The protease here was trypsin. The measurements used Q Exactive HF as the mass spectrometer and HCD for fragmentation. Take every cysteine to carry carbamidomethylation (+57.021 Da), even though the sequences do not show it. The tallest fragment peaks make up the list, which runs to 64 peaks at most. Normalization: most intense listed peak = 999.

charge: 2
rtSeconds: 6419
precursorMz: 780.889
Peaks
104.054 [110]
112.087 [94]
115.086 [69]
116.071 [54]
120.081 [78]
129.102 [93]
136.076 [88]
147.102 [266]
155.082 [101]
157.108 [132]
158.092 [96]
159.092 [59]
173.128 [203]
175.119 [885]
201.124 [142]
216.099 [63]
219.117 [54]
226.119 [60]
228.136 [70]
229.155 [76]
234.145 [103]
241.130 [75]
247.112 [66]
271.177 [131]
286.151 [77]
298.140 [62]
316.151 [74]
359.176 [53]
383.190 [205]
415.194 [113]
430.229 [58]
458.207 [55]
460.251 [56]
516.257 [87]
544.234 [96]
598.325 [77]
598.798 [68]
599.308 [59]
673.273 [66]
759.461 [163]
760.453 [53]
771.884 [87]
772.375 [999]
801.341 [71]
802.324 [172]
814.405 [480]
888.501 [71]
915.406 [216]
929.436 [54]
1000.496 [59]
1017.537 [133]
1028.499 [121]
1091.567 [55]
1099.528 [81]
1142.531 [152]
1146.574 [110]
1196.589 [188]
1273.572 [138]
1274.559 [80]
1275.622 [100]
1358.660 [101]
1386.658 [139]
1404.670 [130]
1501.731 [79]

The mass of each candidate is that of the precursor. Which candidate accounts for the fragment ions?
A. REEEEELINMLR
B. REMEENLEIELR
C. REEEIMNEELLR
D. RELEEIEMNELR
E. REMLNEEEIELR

(A)

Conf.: 99%
Fragment annotation: imm(M) at 104.054, imm(R-NH3) at 112.087, y1-H2O at 157.108, y1-NH3 at 158.092, y1 at 175.119, IN internal at 228.136, y2-NH3 at 271.177, b2 at 286.151, INM internal at 359.176, b3 at 415.194, b7²⁺ at 458.207, y4-NH3 at 516.257, b4 at 544.234, b5 at 673.273, y6 at 759.461, precursor-H2O²⁺ at 771.884, precursor-NH3²⁺ at 772.375, b6 at 802.324, y7 at 888.501, b7 at 915.406, a8 at 1000.496, y8 at 1017.537, b8 at 1028.499, b9 at 1142.531, y9 at 1146.574, b10 at 1273.572, y10 at 1275.622, a11 at 1358.660, b11 at 1386.658, y11 at 1404.670